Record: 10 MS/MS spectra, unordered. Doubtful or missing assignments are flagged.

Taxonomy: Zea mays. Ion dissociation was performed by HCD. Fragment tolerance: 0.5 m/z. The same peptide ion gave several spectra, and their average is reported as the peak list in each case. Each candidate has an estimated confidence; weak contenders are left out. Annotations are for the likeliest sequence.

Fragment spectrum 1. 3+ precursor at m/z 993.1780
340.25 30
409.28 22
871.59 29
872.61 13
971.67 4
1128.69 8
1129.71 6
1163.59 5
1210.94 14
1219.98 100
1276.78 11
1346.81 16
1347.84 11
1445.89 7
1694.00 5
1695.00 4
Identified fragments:
340.25 → b3
409.28 → b4-H2O
871.59 → y9
872.61 → y9+i
1128.69 → y11
1129.71 → y11+i
1210.94 → y23-H2O²⁺
1219.98 → y23²⁺
1346.81 → y13
1347.84 → y13+i
1445.89 → y14
1694.00 → y16
1695.00 → y16+i
Suggested sequence: PLESLPYDSPGQTFVAFEKPEGVIATGK (confidence 90%)
Intensity explained: 93%

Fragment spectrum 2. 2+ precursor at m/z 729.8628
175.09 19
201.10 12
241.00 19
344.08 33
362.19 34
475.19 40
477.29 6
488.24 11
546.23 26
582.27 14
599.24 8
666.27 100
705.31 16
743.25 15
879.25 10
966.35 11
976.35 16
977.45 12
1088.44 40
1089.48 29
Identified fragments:
241.00 → b2-NH3
344.08 → y3-H2O
362.19 → y3
475.19 → y4
488.24 → y9²⁺
546.23 → y5
582.27 → b6-H2O
599.24 → y6-H2O
666.27 → y13²⁺
966.35 → b10-H2O
1088.44 → y11
1089.48 → y11+i
Suggested sequence: QELGGDNQAAIQSK (confidence 90%)
Intensity explained: 78%

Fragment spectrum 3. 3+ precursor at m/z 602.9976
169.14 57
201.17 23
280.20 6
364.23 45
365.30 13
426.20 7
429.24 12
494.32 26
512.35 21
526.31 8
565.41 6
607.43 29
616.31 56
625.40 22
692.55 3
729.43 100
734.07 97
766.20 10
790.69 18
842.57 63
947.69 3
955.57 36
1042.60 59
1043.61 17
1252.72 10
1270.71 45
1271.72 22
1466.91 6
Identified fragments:
364.23 → y3
365.30 → y3+i
565.41 → y15³⁺
616.31 → y5
729.43 → y6
734.07 → y13²⁺
790.69 → y14²⁺
842.57 → y7
947.69 → b9-H2O
955.57 → y8
1042.60 → y9
1043.61 → y9+i
1252.72 → y11-H2O
1270.71 → y11
1271.72 → y11+i
1466.91 → y13
Suggested sequence: LNLPVDLSLILN[+0.9840]HC[+57.0215]GK (confidence 99%)
Intensity explained: 73%

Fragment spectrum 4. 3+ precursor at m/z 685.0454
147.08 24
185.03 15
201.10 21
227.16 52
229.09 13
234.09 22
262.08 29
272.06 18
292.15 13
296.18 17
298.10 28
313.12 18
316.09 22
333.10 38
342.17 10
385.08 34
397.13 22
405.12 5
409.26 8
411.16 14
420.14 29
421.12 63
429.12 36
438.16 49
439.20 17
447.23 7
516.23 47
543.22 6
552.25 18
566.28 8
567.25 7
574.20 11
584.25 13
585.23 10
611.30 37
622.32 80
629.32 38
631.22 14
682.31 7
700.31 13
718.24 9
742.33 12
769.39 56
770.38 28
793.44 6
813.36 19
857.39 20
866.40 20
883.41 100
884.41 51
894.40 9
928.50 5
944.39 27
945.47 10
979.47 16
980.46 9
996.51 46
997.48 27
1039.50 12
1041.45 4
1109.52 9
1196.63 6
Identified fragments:
147.08 → y1
227.16 → b2
292.15 → y2-H2O
296.18 → b3-H2O
385.08 → y6²⁺
411.16 → b4-H2O
429.12 → b4
438.16 → y3
439.20 → y3+i
516.23 → b5
611.30 → b6-H2O
622.32 → y5
629.32 → b6
742.33 → b7
769.39 → y6
770.38 → y6+i
813.36 → y14²⁺
857.39 → b8
866.40 → y7-NH3
883.41 → y7
884.41 → y7+i
944.39 → b9
945.47 → b9+i
979.47 → y8-NH3
980.46 → y8-NH3+i
996.51 → y8
997.48 → y8+i
1039.50 → b10-H2O
1109.52 → y9
1196.63 → y10
Suggested sequence: LLSDSLLDSLLNFAIQYK (confidence 99%)
Intensity explained: 65%

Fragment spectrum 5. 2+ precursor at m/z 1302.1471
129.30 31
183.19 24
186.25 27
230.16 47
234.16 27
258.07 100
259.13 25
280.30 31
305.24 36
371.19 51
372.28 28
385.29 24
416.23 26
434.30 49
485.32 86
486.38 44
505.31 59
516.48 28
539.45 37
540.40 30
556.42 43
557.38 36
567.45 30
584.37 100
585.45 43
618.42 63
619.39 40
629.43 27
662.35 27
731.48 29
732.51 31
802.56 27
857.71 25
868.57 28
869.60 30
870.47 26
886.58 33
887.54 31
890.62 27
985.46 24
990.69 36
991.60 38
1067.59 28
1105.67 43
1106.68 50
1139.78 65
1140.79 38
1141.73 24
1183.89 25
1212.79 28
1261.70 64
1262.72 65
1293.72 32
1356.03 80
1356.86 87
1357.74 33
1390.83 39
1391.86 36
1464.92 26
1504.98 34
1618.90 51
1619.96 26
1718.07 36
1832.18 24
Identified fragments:
230.16 → a2
234.16 → y2
258.07 → b2
305.24 → y3
371.19 → b3
416.23 → y4-H2O
434.30 → y4
485.32 → b4
505.31 → y5
567.45 → b5-NH3
584.37 → b5
585.45 → b5+i
618.42 → y6
731.48 → y7
802.56 → y8
868.57 → b8-H2O
869.60 → b8-NH3
886.58 → b8
985.46 → b9
990.69 → y10
1105.67 → y11
1261.70 → y13
1390.83 → y14
1391.86 → y14+i
1618.90 → y16
1619.96 → y16+i
1718.07 → y17
1832.18 → y18
Suggested sequence: PC[+57.0215]LNVSTNVN[+0.9840]LEGVDTSAILAEASK (confidence 95%)
Intensity explained: 49%

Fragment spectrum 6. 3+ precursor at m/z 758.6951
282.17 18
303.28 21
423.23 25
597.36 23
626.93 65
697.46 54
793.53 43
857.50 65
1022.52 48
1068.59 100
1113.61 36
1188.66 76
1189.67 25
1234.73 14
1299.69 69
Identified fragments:
282.17 → b3-H2O
303.28 → y2
597.36 → y16³⁺
626.93 → y11²⁺
793.53 → b8
1022.52 → b10
1068.59 → y9
1188.66 → b12-H2O
1189.67 → b12-H2O+i
1234.73 → y11-H2O
Suggested sequence: PDSADPLPTQPSPDPDM[+15.9949]PPRK (confidence 60%); alternatively another sequence or form (confidence 40%)

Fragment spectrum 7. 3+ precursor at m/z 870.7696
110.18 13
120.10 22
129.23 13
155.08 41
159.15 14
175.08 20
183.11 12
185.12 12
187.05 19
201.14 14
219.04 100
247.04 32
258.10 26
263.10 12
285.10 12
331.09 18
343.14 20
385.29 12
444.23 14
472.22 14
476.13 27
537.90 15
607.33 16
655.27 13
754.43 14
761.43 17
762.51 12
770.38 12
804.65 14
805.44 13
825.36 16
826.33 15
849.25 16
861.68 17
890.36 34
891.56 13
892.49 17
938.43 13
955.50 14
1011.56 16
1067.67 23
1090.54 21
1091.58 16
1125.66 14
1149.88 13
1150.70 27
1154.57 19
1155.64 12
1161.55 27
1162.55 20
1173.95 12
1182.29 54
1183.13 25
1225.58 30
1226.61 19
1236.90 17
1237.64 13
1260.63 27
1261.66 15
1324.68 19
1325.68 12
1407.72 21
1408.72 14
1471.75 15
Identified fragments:
110.18 → imm(H)
120.10 → imm(F)
175.08 → y1
219.04 → a2
247.04 → b2
331.09 → y3
444.23 → y4
607.33 → y5
754.43 → y6
825.36 → y7
861.68 → y15²⁺
890.36 → y16²⁺
1067.67 → y19²⁺ or y9
1154.57 → y10
1155.64 → y10+i
1182.29 → y21²⁺
1225.58 → y11
1226.61 → y11+i
1324.68 → y12
1325.68 → y12+i
1471.75 → y13
Suggested sequence: M[+15.9949]VN[+0.9840]DLLEGIHFVASIEAM[+15.9949]YLGVR (confidence 99%)
Intensity explained: 42%

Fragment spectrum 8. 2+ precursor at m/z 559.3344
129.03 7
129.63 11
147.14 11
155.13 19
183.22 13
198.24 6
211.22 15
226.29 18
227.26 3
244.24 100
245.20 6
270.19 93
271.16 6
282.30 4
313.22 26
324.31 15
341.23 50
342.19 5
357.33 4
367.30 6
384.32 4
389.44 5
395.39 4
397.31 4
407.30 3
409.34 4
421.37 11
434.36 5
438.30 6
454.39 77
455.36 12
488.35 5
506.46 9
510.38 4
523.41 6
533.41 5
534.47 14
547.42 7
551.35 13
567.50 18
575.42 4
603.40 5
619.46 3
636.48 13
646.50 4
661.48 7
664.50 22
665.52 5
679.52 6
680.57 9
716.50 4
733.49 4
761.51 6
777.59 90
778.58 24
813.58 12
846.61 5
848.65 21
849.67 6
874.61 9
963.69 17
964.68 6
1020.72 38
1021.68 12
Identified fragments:
147.14 → y1
155.13 → b2
226.29 → y2-H2O
244.24 → y2
270.19 → b3
313.22 → a4
341.23 → b4
357.33 → y3
389.44 → y7²⁺
438.30 → b5
454.39 → y4
455.36 → y4+i
523.41 → a6
533.41 → b6-H2O
551.35 → b6
567.50 → y5
636.48 → a7
646.50 → b7-H2O
664.50 → b7
665.52 → b7+i
680.57 → y6
733.49 → a8
761.51 → b8
777.59 → y7
778.58 → y7+i
846.61 → a9
848.65 → y8
849.67 → y8+i
874.61 → b9
963.69 → y9
964.68 → y9+i
1020.72 → y10
1021.68 → y10+i
Suggested sequence: PGDAPLLPLPK (confidence 99%)
Intensity explained: 78%

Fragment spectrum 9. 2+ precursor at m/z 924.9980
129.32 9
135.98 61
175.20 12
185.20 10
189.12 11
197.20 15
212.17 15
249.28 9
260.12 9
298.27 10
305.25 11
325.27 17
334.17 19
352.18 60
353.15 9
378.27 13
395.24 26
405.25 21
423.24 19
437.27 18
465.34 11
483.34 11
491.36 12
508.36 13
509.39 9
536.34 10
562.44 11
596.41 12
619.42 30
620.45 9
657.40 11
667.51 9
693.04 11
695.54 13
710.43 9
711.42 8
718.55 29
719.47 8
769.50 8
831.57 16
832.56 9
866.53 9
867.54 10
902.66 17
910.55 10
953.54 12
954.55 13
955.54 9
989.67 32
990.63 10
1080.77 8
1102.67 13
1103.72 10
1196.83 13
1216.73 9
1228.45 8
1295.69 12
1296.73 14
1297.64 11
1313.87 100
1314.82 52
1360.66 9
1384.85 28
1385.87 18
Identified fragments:
135.98 → imm(Y)
189.12 → b2
305.25 → y3
334.17 → b3-H2O
352.18 → b3
353.15 → b3+i
437.27 → a4
465.34 → b4
508.36 → a5
536.34 → b5
562.44 → y6
619.42 → y7
620.45 → y7+i
657.40 → y14²⁺
693.04 → y15²⁺
718.55 → y8
831.57 → y9
902.66 → y10
989.67 → y11
990.63 → y11+i
1102.67 → y12
1103.72 → y12+i
1216.73 → y13
1313.87 → y14
1314.82 → y14+i
1384.85 → y15
1385.87 → y15+i
Suggested sequence: MGYIAPNLSAIVGSAVASK (confidence 99%)
Intensity explained: 60%

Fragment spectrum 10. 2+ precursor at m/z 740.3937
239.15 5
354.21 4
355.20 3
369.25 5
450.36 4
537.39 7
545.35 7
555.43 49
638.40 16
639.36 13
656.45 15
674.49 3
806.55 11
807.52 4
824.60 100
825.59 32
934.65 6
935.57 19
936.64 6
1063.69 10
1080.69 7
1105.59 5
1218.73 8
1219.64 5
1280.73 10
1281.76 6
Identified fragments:
537.39 → y5-H2O
555.43 → y5
638.40 → b6-H2O
656.45 → y6 or b6
806.55 → y8-H2O or b8-H2O
824.60 → y8
825.59 → y8+i
934.65 → y9-H2O
935.57 → y9-NH3
936.64 → y9-NH3+i
1063.69 → y10-NH3
1080.69 → y10
1105.59 → b11-H2O
1218.73 → b12-H2O
1280.73 → y12
1281.76 → y12+i
Suggested sequence: QAAEQQPATPTLPK (confidence 90%)
Intensity explained: 85%